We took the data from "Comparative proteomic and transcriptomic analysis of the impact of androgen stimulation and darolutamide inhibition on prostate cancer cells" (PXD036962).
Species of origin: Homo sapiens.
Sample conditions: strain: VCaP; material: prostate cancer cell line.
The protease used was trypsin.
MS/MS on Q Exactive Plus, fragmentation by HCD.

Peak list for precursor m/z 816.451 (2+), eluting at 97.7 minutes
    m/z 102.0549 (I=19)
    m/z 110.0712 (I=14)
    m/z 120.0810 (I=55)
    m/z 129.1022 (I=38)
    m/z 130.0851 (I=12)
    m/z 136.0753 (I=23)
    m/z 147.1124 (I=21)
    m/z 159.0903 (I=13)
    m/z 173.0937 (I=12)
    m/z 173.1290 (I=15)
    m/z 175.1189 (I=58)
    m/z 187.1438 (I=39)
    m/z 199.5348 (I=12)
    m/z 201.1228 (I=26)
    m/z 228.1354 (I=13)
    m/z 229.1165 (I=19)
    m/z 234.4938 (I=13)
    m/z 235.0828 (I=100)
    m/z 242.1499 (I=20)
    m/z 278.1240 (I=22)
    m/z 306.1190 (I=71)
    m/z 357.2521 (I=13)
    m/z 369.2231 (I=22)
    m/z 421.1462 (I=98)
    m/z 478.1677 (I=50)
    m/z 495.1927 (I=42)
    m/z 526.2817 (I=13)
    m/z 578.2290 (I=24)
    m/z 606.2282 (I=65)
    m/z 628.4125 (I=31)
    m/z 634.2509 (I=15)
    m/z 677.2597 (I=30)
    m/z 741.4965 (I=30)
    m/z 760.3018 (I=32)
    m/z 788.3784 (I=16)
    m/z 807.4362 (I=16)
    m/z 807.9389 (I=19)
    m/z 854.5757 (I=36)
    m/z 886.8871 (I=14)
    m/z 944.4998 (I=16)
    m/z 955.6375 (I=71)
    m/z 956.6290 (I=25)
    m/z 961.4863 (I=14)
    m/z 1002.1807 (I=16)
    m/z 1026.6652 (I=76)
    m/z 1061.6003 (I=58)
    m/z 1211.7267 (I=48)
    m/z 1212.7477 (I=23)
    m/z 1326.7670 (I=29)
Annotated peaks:
b2	235.0828
b4	421.1462
y9	1026.6652
b3	306.1190
y8	955.6375
b6	606.2282
y1	175.1189
b5	478.1677
y11	1211.7267
y7	854.5757
b8-H2O	760.3018
y5	628.4125
b7	677.2597
y6	741.4965
y12	1326.7670
a6	578.2290
a3	278.1240
prec-NH3^2	807.9389
prec-H2O^2	807.4362
imm(H)	110.0712
LN internal	228.1354
AT internal	173.0937
Peptide call: HD[Dehydrated]ADGQATLLNLLLR
Estimated confidence: 0.85
Mods: dehydration on D2; Elemental formula: C71H118N22O22; From protein: 26S proteasome non-ATPase regulatory subunit 3 (PSMD3, O43242); Precursor neutral mass: 1630.887 Da; Order not shown by the fragments: H1-D2, N11-L14